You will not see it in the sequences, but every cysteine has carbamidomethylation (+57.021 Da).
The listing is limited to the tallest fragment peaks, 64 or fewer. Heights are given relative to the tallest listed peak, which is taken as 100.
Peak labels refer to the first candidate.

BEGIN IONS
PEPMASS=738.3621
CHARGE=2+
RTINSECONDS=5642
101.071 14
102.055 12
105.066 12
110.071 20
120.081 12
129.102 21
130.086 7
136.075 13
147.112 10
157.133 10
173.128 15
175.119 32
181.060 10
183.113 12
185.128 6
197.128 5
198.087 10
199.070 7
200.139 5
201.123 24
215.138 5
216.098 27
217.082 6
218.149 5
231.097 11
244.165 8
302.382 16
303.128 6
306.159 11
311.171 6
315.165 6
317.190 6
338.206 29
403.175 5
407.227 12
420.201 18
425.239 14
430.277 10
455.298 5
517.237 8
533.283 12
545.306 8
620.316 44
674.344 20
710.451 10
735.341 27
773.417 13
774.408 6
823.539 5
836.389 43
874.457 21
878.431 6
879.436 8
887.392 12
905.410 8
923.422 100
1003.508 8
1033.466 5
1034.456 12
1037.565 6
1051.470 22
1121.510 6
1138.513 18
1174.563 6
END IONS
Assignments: y1 +R at 175.119 | y2 +M at 306.159 | y3 +N at 420.201 | y4 +L at 533.283 | y5 +S at 620.316 | y6 +D at 735.341 | y7 +T at 836.389 | y8 +S at 923.422 | y10 +SQ at 1138.513 | b3 +[Gln->pyro-Glu]-QIL at 338.206 | b4 +S at 425.239 | y3-NH3 at 403.175 | y8-H2O at 905.410 | y9-H2O at 1033.466 | y9-NH3 at 1034.456 | y9-H2O++ at 517.237 | b4-H2O at 407.227 | a2 at 197.128 | internal LS-CO at 173.128 | internal LS-H2O at 183.113 | internal SQ-H2O at 198.087 | internal TD-H2O at 199.070 | internal LS at 201.123 | internal SQ at 216.098 | internal TD at 217.082 | internal SQS at 303.128 | internal SLN at 315.165 | immonium Q at 101.071
Plausible peptides:
* [Gln->pyro-Glu]-QILSQSTDSLNMR, 0.99
Mods: cyclisation to pyroglutamate on the N-terminus
Matched intensity: 59%
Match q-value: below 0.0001
Observed mass: 1474.710 Da
Likely co-fragmented peptide: AIAKGVGIISEGNETVEDIAAR [z=3] - b2 at 185.128 | y3 at 317.190 | y4 at 430.277 | y5 at 545.306 | y6 at 674.344 | b8 at 710.451 | y7 at 773.417 | b9 at 823.539 | y8 at 874.457 | y9 at 1003.508 | y11 at 1174.563

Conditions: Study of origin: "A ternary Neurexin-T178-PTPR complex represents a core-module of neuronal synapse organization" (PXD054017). Organisms in this study: Mus musculus and Rattus norvegicus. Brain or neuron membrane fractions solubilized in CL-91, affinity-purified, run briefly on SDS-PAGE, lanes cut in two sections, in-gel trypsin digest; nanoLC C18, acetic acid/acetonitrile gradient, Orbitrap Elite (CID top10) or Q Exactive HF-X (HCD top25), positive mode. Proteolysis was carried out with trypsin. The experiment used HCD for fragmentation.